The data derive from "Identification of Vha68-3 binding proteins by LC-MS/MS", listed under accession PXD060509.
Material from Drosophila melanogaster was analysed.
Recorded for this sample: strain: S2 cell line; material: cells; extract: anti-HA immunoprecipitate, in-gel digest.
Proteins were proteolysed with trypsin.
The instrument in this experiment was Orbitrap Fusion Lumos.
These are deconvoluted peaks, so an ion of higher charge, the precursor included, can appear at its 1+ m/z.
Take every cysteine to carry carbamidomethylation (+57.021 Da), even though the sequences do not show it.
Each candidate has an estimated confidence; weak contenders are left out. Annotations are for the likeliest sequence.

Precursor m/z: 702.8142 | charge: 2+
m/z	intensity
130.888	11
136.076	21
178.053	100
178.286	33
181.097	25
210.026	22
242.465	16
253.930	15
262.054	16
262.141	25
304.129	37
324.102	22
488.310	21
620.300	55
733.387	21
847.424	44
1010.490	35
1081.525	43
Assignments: 620.300 -> y8, 733.387 -> y9 +I, 847.424 -> y10 +N, 1010.490 -> y11 +Y, 1081.525 -> y12 +A, 324.102 -> b2 +YC, 136.076 -> imm(Y)
Best match: YCAYNISGGASGGK (0.90)
Formula: C59H89N17O21S | Precursor mass error: -0.1 ppm | Matched intensity: 43% | Bond coverage: 5 of 13 | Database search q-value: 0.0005 | Protein match: Signal recognition particle subunit SRP68 (Srp68, Q9VSS2) | Protein positions: 221-234 | Observed mass: 1403.614 Da | Order taken from the database: Y1-C2, S7-K14